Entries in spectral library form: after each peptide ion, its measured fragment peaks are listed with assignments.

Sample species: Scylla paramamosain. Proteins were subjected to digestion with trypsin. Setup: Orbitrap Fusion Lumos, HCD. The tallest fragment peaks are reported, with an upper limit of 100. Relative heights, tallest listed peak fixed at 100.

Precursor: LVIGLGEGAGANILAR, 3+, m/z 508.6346
185.165	100 "a2"
714.425	98 "y7"
359.240	94 "y3"
586.367	77 "y5"
110.071	75
175.119	68 "y1"
842.484	54 "y9"
213.160	52 "b2"
472.324	42 "y4"
120.081	42
246.156	39 "y2"
1028.548	39 "y11"
178.301	36
657.404	24 "y6"
159.092	23
171.113	21 "IG internal"
569.341	21 "y5-NH3"
187.071	20 "GE internal"
228.134	20 "NI internal"
143.118	20 "IG-CO internal"
697.398	20 "y7-NH3"
136.076	18
785.462	17 "y8"
383.265	17 "b4"
200.139	17 "NI-CO internal"
244.093	17 "GEG internal"
229.129	16 "y2-NH3"
284.197	15 "IGL internal"
129.102	14
158.092	14 "y1-NH3"
270.181	13 "VIG internal"
101.071	13 "GA-CO internal"
243.109	13 "GAN internal"
467.224	13
226.216	12
251.150	12
342.213	11 "y3-NH3"
195.076	11
357.177	11 "GLGE internal"
102.055	11 "immonium E"
178.308	11
182.081	11
341.218	10 "NIL internal"
130.065	10
129.066	10 "GA internal"
127.087	10
971.527	9 "y10"
186.087	9 "AN internal"
1198.653	9 "y13"
440.286	9
825.455	9 "y9-NH3"
254.150	8
170.060	8
166.086	8
640.377	8 "y6-NH3"
197.128	8
1011.522	7 "y11-NH3"
739.434	7 "b8"
223.155	7
356.192	7 "GANI internal"
221.103	7
527.284	7
1010.535	7 "y11-H2O"
225.098	7
311.171	7
159.076	7 "GE-CO internal"
482.307	7
212.103	7
328.197	7
185.128	7 "LA internal"
281.223	7
297.119	7
123.080	7
597.334	7
276.660	6
300.155	6 "LGE internal"
239.175	6
187.107	6
299.171	6 "ANI internal"
169.097	6
140.143	6
553.371	6 "b6"
183.113	6
141.066	6
213.087	6
225.160	6
201.123	6
235.119	6
269.125	6
355.270	5 "a4"
328.248	5
169.086	5
271.176	5
637.330	5
490.301	5
552.315	5
721.422	5 "b8-H2O"
166.061	5
540.288	5
329.182	5
Confidence: 99%

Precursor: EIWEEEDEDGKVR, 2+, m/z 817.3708
159.092	100 "immonium W"
459.303	66 "y4"
215.139	47 "a2"
136.076	46
175.119	43 "y1"
129.102	31
110.071	29
178.302	26
127.087	26
703.372	25 "y6"
1076.484	22 "y9"
1205.527	20 "y10"
318.145	18
947.443	17 "y8"
170.060	15
574.330	14 "y5"
197.128	13
299.103	12
335.171	12
130.065	11
216.102	11
1391.606	11 "y11"
442.277	11 "y4-NH3"
1187.516	9 "y10-H2O"
241.082	9 "EE-H2O internal"
186.123	9 "GK internal"
294.190	9
1058.470	9 "y9-H2O"
187.086	9
263.175	8
102.055	8 "a1"
290.150	8
132.081	8
129.066	8
293.186	7
316.129	7 "WE internal"
357.140	7
302.135	7
240.171	6
929.433	6 "y8-H2O"
557.303	6 "y5-NH3"
158.092	6 "y1-NH3"
201.123	6
243.134	6 "b2"
288.134	6 "WE-CO internal"
178.309	6
274.187	6 "y2"
182.081	6
187.071	6
181.097	6
520.203	5
245.077	5 "ED internal"
271.108	5
356.110	5
141.102	5
411.203	5 "b3-H2O"
187.107	5
231.097	5 "EE-CO internal"
203.066	5
685.364	5 "y6-H2O"
226.118	5
259.092	5 "EE internal"
405.176	5
155.081	5
235.119	4
801.374	4 "y7-NH3"
225.123	4 "b2-H2O"
147.113	4
170.117	4
292.165	4
402.282	4 "y3"
301.151	4 "DGK internal"
257.160	4 "y2-NH3"
800.390	4 "y7-H2O"
120.081	4
185.164	4
284.124	4
101.071	4
339.130	4
292.129	3
173.128	3
171.113	3
254.149	3
256.129	3
213.087	3
394.172	3
194.117	3
283.140	3
217.081	3 "ED-CO internal"
385.255	3 "y3-NH3"
195.076	3
844.465	3
686.346	3 "y6-NH3"
227.066	3 "ED-H2O internal"
537.231	3
183.112	3
199.107	3
262.151	3
502.192	3
753.391	3
Confidence: 99%

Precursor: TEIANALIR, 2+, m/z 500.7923
136.076	100
657.404	84 "y6"
770.488	83 "y7"
110.071	80
120.081	70
203.103	61 "a2"
231.098	55 "b2"
175.119	36 "y1"
586.367	32 "y5"
342.156	32
283.144	27
187.108	25
159.092	20
102.055	19 "immonium E"
188.070	17
205.097	17
143.118	17
171.113	17
129.102	15
237.134	14
207.113	14
274.187	14
715.327	14
187.071	13
334.176	13
140.071	12
185.092	12
299.171	12 "IAN internal"
472.324	11 "y4"
370.209	11 "IANA internal"
449.166	11
257.124	11 "ANA internal"
578.283	11
356.182	11
178.302	11
302.098	10
779.325	10
166.086	10
127.087	10
530.338	10
324.145	10
616.258	10
124.039	10
235.108	9
401.287	9 "y3"
271.177	9 "y2-NH3"
168.066	9
169.097	8
529.333	8
177.102	8
680.256	8
289.154	8
215.139	8
311.139	8
141.066	8
288.203	7 "y2"
186.087	7
223.107	7
444.698	7
528.741	7
743.441	7
130.050	7
159.076	7
687.331	7
158.092	7 "y1-NH3"
255.145	7
476.200	6
588.264	6
651.280	6
412.699	6
147.113	6
672.403	6
275.125	6
197.128	6
170.045	5
751.331	5
658.384	5
569.339	5 "y5-NH3"
899.529	5 "y8"
185.128	5
156.077	5
532.208	5
233.165	5
230.138	5
441.224	5
483.293	5
201.123	5
213.087	5 "b2-H2O"
230.077	5
472.287	5
101.071	5
248.160	5
531.205	5
344.182	5 "b3"
130.086	5
334.140	5
640.379	5 "y6-NH3"
113.071	5
802.368	5
384.260	5 "y3-NH3"
Confidence: 99%

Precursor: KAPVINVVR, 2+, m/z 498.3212
524.293	100
496.298	91
796.503	85 "y7"
585.346	70
600.382	57 "y5"
129.102	54
637.377	52
628.352	40
609.382	40
425.225	38
611.325	37
699.450	31 "y6"
175.119	30 "y1"
708.451	28
867.540	27 "y8"
169.133	26
813.457	23
360.199	22
110.071	21
736.445	19
197.128	18
487.298	17 "y4"
248.653	16
714.388	16
837.493	16
839.436	16
232.140	14
514.273	13
398.756	13 "y7^2"
127.087	12
136.076	12
197.103	12
293.177	12
102.055	11
488.293	11
214.130	10
178.306	10
696.378	10
306.167	10
314.680	9
343.172	9
272.172	9
740.367	8
212.103	8
158.092	8 "y1-NH3"
120.081	8
865.488	7
568.319	7
185.165	7
115.087	7
424.255	7 "PVIN internal"
240.140	6
722.357	6
311.171	6
380.193	6
226.155	6
856.461	6
507.267	6
201.123	6
531.299	5
757.393	5
283.140	5
269.161	5
262.650	5
594.298	5
209.092	5
181.097	5
200.139	4 "b2"
155.118	4
453.209	4
252.134	4
257.160	4 "y2-NH3"
327.203	4 "VIN internal"
305.195	4
255.145	4
325.162	4
310.212	4 "PVI internal"
523.322	4 "PVINV internal"
112.087	4 "immonium R-NH3"
147.113	4
538.225	4
172.108	4
326.146	4
470.271	4 "y4-NH3"
169.097	3
228.134	3
739.384	3
229.118	3
454.240	3
779.477	3 "y7-NH3"
225.098	3
183.113	3 "b2-NH3"
141.102	3
266.150	3
182.129	3 "b2-H2O"
354.212	3
493.288	3
101.071	3
213.160	3
551.292	3
Confidence: 99%